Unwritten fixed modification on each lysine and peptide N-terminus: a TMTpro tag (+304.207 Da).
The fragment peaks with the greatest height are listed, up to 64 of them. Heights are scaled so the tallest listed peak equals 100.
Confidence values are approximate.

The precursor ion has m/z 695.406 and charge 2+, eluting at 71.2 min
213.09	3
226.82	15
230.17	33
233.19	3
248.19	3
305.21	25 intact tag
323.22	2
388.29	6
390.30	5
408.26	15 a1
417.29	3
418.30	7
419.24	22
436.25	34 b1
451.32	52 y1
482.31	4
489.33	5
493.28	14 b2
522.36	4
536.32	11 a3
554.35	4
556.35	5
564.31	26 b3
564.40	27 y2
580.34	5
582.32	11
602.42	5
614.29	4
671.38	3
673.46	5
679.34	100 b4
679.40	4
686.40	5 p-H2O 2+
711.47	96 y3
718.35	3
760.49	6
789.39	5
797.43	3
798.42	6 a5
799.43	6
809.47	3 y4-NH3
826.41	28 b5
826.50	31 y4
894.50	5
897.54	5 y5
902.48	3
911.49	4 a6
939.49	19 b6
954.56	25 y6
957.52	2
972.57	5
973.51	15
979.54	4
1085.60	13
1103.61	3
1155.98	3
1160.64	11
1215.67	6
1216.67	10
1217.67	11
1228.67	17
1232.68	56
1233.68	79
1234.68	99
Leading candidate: MGAN[+0.9840]FLK
How sure: 0.99
Formula: C51[13C]14H106N10[15N]4O16S | Explained intensity: 50% | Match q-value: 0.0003 | Measured neutral mass: 1388.797 Da | Residues the ladder does not order: none

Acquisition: Protease for the digest: trypsin. Recorded on Orbitrap Fusion Lumos.